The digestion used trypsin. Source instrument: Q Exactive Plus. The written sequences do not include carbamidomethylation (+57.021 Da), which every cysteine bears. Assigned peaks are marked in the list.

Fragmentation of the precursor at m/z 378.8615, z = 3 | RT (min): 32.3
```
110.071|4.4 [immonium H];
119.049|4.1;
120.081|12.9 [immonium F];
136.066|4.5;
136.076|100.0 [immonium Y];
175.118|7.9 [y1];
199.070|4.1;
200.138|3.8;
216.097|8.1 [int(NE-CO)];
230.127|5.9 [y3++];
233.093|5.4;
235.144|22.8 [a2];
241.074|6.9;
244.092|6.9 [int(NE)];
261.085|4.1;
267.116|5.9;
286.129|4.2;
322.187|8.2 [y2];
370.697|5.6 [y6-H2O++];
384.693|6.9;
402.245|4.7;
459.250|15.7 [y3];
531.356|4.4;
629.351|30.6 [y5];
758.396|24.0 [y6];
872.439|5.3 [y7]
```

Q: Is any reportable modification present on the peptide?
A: Negative.

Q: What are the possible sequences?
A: VYNEGLHFR 99%